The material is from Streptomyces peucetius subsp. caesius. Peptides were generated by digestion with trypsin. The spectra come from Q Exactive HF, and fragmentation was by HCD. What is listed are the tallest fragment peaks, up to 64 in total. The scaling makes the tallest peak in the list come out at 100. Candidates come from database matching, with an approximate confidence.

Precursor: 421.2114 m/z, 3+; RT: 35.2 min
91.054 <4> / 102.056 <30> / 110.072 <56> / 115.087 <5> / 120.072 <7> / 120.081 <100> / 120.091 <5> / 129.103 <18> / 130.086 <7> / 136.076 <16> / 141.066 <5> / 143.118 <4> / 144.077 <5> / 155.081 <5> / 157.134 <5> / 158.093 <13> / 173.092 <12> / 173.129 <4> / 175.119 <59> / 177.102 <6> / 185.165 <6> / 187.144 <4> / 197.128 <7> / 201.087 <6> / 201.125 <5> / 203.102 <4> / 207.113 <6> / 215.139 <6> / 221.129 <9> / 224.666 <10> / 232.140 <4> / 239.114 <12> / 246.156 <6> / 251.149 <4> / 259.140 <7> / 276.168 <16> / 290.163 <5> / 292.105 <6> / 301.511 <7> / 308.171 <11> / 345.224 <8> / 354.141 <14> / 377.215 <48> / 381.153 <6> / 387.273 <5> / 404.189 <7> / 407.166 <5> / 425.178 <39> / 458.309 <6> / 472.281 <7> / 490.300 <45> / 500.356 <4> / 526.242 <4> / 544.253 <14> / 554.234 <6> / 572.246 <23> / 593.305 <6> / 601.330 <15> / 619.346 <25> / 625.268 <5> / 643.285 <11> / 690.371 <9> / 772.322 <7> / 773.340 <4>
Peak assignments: E immonium (102.056) | H immonium (110.072) | F immonium (120.081) | y1-17 (158.093) | internal-AE-28 (173.092) | y1 (175.119) | internal-LT-28 (187.144) | internal-LT-18 (197.128) | internal-AE (201.087) | internal-TT (203.102) | internal-LT (215.139) | b2 (239.114) | y2-17 (259.140) | y2 (276.168) | b3 (354.141) | y3 (377.215) | b4-18 (407.166) | b4 (425.178) | y4 (490.300) | b10(2+) (544.253) | b5-18 (554.234) | b5 (572.246) | y5-18 (601.330) | y5 (619.346) | b6-18 (625.268) | b6 (643.285) | y6 (690.371) | b7 (772.322)
Suggested sequence: HTDAFAELTTR - confident, 99%
Modifications: none | Monoisotopic mass: 1260.6099 Da | Source protein: Isoleucine--tRNA ligase (ileS, A0ABY6I3Z1) | Organism: Streptomyces peucetius | Stretches of unproven order: H1-T2